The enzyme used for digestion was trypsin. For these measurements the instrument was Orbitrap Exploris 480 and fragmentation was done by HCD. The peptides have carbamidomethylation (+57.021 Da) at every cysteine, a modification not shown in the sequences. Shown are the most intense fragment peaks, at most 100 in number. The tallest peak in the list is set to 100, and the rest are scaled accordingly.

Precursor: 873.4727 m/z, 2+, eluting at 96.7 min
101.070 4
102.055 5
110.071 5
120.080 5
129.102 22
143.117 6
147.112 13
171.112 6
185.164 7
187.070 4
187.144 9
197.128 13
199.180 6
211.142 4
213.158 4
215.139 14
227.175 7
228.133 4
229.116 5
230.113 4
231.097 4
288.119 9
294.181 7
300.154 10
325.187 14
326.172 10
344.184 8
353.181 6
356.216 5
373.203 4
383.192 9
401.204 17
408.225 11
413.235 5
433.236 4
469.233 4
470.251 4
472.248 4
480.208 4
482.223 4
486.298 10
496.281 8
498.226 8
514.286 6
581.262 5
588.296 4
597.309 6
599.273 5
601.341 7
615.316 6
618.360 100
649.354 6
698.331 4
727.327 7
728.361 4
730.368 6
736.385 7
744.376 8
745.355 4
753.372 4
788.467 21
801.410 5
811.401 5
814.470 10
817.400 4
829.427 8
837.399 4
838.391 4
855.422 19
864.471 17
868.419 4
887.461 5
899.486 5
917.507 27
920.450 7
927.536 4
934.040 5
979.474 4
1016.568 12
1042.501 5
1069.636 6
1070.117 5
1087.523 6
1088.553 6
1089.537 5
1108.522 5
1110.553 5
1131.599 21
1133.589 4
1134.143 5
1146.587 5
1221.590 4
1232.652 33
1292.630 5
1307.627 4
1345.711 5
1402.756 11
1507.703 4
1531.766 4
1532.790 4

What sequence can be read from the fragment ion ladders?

Given a precursor m/z of 873.4727 and a charge of 2+, the neutral mass equals 1744.931 Da.

y ladder, read from the C-terminal end, beginning with water plus a proton (19.018):
y1 147.112: +128.094 = K
y2 294.181: +147.069 = F
y3 408.225: +114.044 = N
y5 618.360: +210.135 = tentatively L/I + P, order unknown
y7 788.467: +170.107 = tentatively A + V, or G + L/I, order unknown
y8 917.507: +129.040 = E
y9 1016.568: +99.061 = V
y10 1131.599: +115.031 = D
y11 1232.652: +101.053 = T
y13 1402.756: +170.104 = tentatively A + V, or G + L/I, order unknown
Subtracting the last y ion from MH+: 343.18 = an open gap

b ladder, starting at 1.007 for a proton, read from the N-terminus:
b2 215.139: +214.132 = tentatively L/I + T, order unknown
b3 344.184: +129.045 = E
b4 401.204: +57.020 = G
b5 514.286: +113.082 = L/I
b7 730.368: +216.082 = tentatively D + T, or E + S, order unknown
b8 829.427: +99.059 = V

Sequence with mass gaps: (214.132 Da)EGLTDVE(170.107 Da)(210.135 Da)NFK. Each L may be isoleucine.

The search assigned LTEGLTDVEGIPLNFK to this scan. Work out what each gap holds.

LT weighs 214.132, for the gap of 214.132.
GI weighs 170.106, for the gap of 170.107.
PL weighs 210.137, for the gap of 210.135.
The peptide's calculated mass is 1744.925 Da.

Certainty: 99%
Identified fragments: y(5) 618.360; y(11) 1232.652; y(8) 917.507; y(1)-H2O 129.102; y(10) 1131.599; y(7) 788.467; parent-H2O^2 864.471; b(4) 401.204; b(2) 215.139; int. PLN 325.187; b(2)-H2O 197.128; y(1) 147.112; y(9) 1016.568; y(3) 408.225; y(13) 1402.756; int. EGL 300.154; b(3)-H2O 326.172; int. TEG 288.119; a(2) 187.144; b(4)-H2O 383.192; b(3) 344.184; b(5)-H2O 496.281; b(8) 829.427; y(5)-NH3 601.341; y(2) 294.181; b(5) 514.286; b(7) 730.368; int. GL 171.112; int. GL-CO 143.117; F immonium 120.080; int. VE 229.116; E immonium 102.055; int. IP 211.142; int. EG 187.070; int. LN 228.133; int. TE 231.097